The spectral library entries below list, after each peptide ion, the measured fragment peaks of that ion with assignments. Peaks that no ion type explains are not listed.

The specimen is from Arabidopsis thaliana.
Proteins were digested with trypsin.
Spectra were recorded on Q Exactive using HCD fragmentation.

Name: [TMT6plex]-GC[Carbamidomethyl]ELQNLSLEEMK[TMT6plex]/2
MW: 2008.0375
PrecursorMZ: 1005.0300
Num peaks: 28
230.170 100 tag ion
287.189 10 b1
376.275 64 y1
447.220 16 b2
507.317 38 y2
548.271 19 a3
576.264 58 b3
636.359 31 y3
661.353 13 a4
689.346 37 b4
765.406 24 y4
789.408 11 a5
817.406 47 b5
878.491 26 y5
931.452 55 b6
965.520 54 y6
996.025 36 prec-H2O²⁺
996.515 68 prec-NH3²⁺
1044.537 35 b7
1078.594 16 y7
1113.545 10 b8-H2O
1131.556 35 b8
1192.638 33 y8
1244.626 11 b9
1320.711 21 y9
1373.689 21 b10
1433.782 11 y10
1502.725 15 b11
Estimated probability: 99%

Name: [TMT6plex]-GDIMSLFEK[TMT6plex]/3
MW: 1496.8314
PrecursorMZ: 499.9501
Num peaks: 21
104.052 6 immonium M
120.081 71 immonium F
230.170 20 tag ion
249.121 11 int. FE-CO
277.115 6 int. FE
326.694 7 y3²⁺
376.275 100 y1
402.217 51 b2
487.306 23 a3
505.317 100 y2
515.301 63 b3
618.347 9 a4
646.343 56 b4
652.386 76 y3
705.381 19 a5
715.363 75 b5-H2O
733.375 77 b5
818.461 12 a6
828.441 7 b6-H2O
846.463 19 b6
852.500 8 y5
Estimated probability: 99%

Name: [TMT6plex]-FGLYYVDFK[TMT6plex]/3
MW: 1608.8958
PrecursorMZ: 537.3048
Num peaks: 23
120.081 16 immonium F
136.076 100 immonium Y
215.102 4 int. VD
230.170 15 tag ion
235.143 7 int. YV-CO
263.137 3 int. YV
349.243 2 a1
376.275 37 y1
378.167 2 int. YVD
434.260 14 b2
519.348 14 a3
523.343 52 y2
547.343 59 b3
620.358 5 y3-H2O
638.371 76 y3
682.412 21 a4
710.407 99 b4
719.429 2 y4-H2O
737.439 16 y4
845.475 16 a5
873.471 38 b5
900.510 3 y5
1087.563 5 b7
Estimated probability: 99%

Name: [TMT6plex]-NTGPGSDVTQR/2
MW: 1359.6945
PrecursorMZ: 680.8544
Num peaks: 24
175.119 34 y1
230.113 8 int. TQ
230.170 34 tag ion
286.150 12 y2-NH3
303.177 5 y2
316.217 9 a1
344.212 34 b1
357.139 6 int. PGSD
387.198 8 y3-NH3
404.223 6 y3
417.266 13 a2
445.260 21 b2
502.282 28 b3
503.293 80 y4
656.356 7 b5
671.847 24 prec-H2O²⁺
672.345 50 prec-NH3²⁺
743.384 8 b6
858.415 100 b7
916.448 33 y9
957.484 21 b8
1017.492 29 y10
1040.521 6 b9-H2O
1058.535 16 b9
Estimated probability: 99%